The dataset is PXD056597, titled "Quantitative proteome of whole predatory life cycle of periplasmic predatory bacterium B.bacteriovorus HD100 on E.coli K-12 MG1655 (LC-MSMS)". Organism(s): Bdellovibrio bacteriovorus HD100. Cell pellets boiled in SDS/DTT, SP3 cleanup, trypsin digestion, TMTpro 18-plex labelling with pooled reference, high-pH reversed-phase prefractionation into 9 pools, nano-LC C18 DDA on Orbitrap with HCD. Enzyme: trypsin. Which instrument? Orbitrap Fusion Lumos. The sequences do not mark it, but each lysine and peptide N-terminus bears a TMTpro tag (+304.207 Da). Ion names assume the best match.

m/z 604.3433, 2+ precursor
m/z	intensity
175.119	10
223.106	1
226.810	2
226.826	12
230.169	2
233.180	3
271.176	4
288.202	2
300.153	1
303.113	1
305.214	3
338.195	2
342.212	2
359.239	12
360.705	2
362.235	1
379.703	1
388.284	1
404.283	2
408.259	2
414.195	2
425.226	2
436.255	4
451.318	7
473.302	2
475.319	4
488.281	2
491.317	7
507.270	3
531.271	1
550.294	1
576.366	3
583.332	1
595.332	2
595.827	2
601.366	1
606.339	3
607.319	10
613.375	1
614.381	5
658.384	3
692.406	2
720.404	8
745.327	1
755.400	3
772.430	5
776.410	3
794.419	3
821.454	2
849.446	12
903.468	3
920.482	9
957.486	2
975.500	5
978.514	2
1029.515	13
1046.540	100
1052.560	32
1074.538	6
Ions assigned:
| m/z | ion |
|---|---|
| 175.119 | y1 +R |
| 288.202 | y2 +L |
| 359.239 | y3 +A |
| 488.281 | y4 +E |
| 601.366 | y5 +L |
| 658.384 | y6 +G |
| 772.430 | y7 +N |
| 436.255 | b1 +M |
| 550.294 | b2 +N |
| 607.319 | b3 +G |
| 720.404 | b4 +L |
| 849.446 | b5 +E |
| 920.482 | b6 +A |
| 271.176 | y2-17 |
| 342.212 | y3-17 |
| 755.400 | y7-17 |
| 408.259 | a1 |
| 692.406 | a4 |
| 821.454 | a5 |
| 595.332 | parent-18(2+) |
| 595.827 | parent-17(2+) |
| 300.153 | int. GLE |
| 414.195 | int. NGLE |
| 305.214 | cleaved tag |
Best match: MNGLEALR (99%)
Modified residues: only the fixed ones
Chemical formula: C45[13C]7H91N13[15N]2O15S
Theoretical neutral mass: 1206.6715 Da
Precursor mass error: +0.4 ppm
Explained intensity: 31%
Bond coverage: 7 of 7
Source protein: Probable transcriptional regulatory protein zraR (Bd3360, Q6MI19)
Protein's organism: Bdellovibrio bacteriovorus
Measured neutral mass: 1206.672 Da